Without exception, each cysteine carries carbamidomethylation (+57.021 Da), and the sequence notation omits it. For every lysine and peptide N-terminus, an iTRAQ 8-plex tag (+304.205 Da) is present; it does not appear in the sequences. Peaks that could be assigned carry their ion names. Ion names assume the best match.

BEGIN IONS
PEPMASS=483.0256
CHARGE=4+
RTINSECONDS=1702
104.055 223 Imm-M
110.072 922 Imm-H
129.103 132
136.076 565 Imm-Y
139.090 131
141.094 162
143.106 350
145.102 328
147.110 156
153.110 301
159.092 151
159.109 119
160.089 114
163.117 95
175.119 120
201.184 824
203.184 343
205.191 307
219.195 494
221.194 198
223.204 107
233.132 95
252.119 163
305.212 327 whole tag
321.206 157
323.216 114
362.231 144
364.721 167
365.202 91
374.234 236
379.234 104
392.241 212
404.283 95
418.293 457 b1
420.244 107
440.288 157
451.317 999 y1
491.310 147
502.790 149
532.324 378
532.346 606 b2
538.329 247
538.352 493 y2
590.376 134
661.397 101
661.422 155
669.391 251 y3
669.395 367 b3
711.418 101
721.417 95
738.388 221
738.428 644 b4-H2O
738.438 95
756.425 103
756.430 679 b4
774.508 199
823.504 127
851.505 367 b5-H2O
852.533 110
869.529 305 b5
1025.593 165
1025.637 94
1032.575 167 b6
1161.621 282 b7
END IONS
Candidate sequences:
1. LNHSLYEVMSK (prob. 90%)
Share of listed intensity explained: 46%
Cleavages seen: 10 of 10
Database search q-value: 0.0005
Protein match: BAR domain-containing protein (BIN2, A0ABI7ZQ20)
Residues: 227-237
Species: Felis catus
Precursor neutral mass: 1928.073 Da
Stretches of unproven order: none

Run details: The sample was taken from Felis catus. Experimental condition: time: 7 days post-infection. Proteins were proteolysed with trypsin. The mass spectrometer was TripleTOF 5600.